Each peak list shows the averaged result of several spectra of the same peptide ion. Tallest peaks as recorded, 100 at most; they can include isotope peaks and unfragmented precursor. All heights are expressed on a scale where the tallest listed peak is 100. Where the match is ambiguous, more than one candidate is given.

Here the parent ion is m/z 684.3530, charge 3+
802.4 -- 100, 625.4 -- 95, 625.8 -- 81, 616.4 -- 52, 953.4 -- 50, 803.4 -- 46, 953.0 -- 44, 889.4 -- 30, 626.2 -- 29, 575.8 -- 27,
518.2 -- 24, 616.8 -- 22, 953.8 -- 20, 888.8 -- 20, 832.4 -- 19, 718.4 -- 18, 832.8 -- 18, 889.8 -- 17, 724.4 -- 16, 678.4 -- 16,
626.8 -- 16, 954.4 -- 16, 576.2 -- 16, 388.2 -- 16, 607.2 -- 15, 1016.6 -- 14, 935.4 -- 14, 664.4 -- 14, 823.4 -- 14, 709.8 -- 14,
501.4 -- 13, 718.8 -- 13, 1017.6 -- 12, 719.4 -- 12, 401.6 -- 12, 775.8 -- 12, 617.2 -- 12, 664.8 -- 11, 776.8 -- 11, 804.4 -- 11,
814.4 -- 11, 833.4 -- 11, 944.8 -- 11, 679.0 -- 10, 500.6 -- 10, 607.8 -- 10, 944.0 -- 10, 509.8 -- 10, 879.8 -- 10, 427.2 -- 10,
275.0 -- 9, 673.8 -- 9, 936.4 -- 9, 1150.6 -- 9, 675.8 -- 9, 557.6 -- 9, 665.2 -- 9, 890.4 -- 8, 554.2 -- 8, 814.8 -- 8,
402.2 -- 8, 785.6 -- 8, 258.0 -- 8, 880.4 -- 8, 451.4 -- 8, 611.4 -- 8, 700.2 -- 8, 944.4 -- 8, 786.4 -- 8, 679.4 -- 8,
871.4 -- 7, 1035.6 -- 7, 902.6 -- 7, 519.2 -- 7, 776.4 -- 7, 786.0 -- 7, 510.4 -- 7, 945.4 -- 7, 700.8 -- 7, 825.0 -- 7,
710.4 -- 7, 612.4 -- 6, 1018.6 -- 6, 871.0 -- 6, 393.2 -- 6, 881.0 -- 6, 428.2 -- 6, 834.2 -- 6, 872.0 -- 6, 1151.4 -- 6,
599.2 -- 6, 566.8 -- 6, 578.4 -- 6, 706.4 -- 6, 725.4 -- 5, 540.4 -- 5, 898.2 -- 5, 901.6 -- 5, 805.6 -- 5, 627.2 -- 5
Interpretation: AVHVSTEPDVDVWDILQK
P(correct): 0.99
PTMs: none; Elemental formula: C92H143N23O30; Order taken from the database: A1-E7, P8-V10
Annotation:
275.0  y2
388.2  y3
501.4  y4
518.2  b10^2+
575.8  b11^2+
616.4  y5
625.4  b12^2+
664.4  y11^2+
706.4  b7-18
718.4  b13^2+
724.4  b7
725.4  b7 13C
775.8  b14^2+
802.4  y6
803.4  y6 13C
823.4  y14^2+ or b15-18^2+
832.4  b15^2+
901.6  y7
953.4  b17^2+
1016.6  y8
1035.6  b10
1150.6  b11
1151.4  b11 13C

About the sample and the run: Sample organism: Danio rerio. The technique used to fragment the peptides was CID. MS2 resolution: low (0.5 m/z tolerance).